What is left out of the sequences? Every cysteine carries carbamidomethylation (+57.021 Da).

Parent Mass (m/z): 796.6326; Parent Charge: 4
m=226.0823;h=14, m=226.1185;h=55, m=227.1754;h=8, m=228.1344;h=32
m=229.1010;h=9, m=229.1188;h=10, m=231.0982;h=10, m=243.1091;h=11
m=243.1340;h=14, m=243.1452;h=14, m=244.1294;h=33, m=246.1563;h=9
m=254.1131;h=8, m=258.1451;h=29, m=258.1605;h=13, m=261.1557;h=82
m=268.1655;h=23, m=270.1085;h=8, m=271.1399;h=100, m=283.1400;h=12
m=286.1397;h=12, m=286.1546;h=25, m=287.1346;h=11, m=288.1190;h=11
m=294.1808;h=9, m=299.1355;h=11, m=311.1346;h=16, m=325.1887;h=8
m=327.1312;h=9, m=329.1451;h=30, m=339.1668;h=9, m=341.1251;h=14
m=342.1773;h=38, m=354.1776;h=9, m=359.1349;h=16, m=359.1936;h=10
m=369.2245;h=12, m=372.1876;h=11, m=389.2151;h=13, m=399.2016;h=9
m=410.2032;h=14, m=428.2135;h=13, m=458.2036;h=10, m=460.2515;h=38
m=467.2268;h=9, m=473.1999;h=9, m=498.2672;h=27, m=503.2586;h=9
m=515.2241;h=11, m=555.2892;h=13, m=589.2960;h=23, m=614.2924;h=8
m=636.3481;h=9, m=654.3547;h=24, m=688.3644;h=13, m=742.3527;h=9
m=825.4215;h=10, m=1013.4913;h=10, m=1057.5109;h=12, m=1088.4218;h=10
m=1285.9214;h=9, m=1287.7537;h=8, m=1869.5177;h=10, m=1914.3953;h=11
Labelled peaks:
  271.1399 b3
  261.1557 y2
  342.1773 b4
  460.2515 y4
  244.1294 y2-NH3
  228.1344 int(AGV)
  329.1451 int(EAQ)
  258.1451 int(SIG)
  498.2672 b6
  286.1546 int(WV)
  654.3547 b8
  589.2960 y5
  311.1346 int(EAQ-H2O)
  359.1349 int(GDW)
  243.1452 a3
  555.2892 b7
  428.2135 int(VEAQ)
  389.2151 y3
  258.1605 int(WV-CO)
  688.3644 y6
  1057.5109 y9
  287.1346 int(TNA)
  288.1190 int(GET)
  372.1876 y3-NH3
  243.1091 int(QN)
  229.1188 int(VE)
  231.0982 int(ET)
  825.4215 y7
  458.2036 int(VGDW)
  399.2016 b5
  636.3481 b8-H2O
  467.2268 int(THVE)
  254.1131 b3-NH3
  270.1085 int(GET-H2O)
Shortlist:
- AAQAGVGVGDWVVSIGETNAEDMTHVEAQNK (90%)
Mods: none
Formula: C134H211N39O49S
Calculated mass: 3182.4939 Da
Error: +2.3 ppm

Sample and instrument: The sample: organism: Vibrio anguillarum. Proteins were cut into peptides with trypsin. For these measurements the instrument was Q Exactive and fragmentation was done by HCD.